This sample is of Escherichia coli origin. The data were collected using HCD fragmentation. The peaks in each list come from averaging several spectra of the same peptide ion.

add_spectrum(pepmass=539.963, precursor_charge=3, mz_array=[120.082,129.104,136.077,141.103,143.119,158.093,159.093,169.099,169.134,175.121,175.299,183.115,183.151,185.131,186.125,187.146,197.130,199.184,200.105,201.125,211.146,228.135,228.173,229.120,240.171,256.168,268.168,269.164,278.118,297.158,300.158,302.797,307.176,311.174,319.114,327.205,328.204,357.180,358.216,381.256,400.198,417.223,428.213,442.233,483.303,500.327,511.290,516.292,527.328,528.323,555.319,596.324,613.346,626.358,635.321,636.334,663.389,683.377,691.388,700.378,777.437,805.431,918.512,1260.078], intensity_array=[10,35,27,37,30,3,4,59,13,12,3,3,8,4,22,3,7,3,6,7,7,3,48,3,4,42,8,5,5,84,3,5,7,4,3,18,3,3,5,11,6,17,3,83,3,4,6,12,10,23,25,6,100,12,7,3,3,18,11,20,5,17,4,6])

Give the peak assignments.
120.082 is imm F | 136.077 is imm Y | 143.119 is a1 | 158.093 is y1-NH3 | 175.121 is y1 | 240.171 is a2 | 268.168 is b2 | 307.176 is y5++ | 311.174 is PVN internal | 358.216 is PLF internal | 381.256 is b3 | 400.198 is y3-NH3 | 417.223 is y3 | 500.327 is a4 | 516.292 is y4 | 528.323 is b4 | 596.324 is y5-NH3 | 613.346 is y5 | 635.321 is PLFYN internal | 636.334 is PLFYN internal iso1 | 663.389 is a5 | 691.388 is b5 | 700.378 is y6 | 777.437 is a6 | 805.431 is b6 | 918.512 is b7

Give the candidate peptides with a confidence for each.
(cam)-LPLFYNLSPVNQR
Reliability: near certain
Other possibilities: -